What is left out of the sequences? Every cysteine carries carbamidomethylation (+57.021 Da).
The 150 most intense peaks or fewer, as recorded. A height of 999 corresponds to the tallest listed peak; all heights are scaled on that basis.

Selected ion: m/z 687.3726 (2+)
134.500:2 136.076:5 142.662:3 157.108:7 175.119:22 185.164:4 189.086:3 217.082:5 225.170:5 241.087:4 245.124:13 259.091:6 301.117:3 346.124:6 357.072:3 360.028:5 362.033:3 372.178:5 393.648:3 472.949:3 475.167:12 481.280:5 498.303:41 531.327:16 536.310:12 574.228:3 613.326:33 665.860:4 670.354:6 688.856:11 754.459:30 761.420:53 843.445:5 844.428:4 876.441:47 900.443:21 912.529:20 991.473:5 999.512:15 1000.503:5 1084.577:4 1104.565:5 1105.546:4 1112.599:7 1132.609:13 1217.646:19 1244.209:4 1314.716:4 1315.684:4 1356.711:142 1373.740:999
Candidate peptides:
1. RIIDDTEGVLSR, probability 0.99
Modified residues: none
Elemental formula: C57H100N18O21
Explained intensity: 79%
Bond coverage: 10 of 11
Measured neutral mass: 1372.731 Da
Annotation:
* 157.11 = y(1)-H2O
* 175.12 = y(1)
* 245.12 = y(2)-NH3
* 481.28 = b(4)-NH3
* 498.30 = b(4)
* 531.33 = y(5)
* 613.33 = b(5)
* 761.42 = y(7)
* 876.44 = y(8)
* 900.44 = b(8)
* 991.47 = y(9)
* 999.51 = b(9)
* 1104.57 = y(10)
* 1112.60 = b(10)
* 1217.65 = y(11)
* 1373.74 = precursor

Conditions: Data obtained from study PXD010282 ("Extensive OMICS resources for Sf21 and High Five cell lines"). Species listed for the study: Spodoptera frugiperda and Trichoplusia ni. Sample conditions: strain: High Five; material: cells; extract: tryptic peptides, high pH reversed-phase prefractionated; method: MaxQuant Andromeda peak list, HCD FTMS. The protein sample was treated with trypsin for digestion. Fragment peaks have been charge-reduced to 1+ wherever their charge could be determined.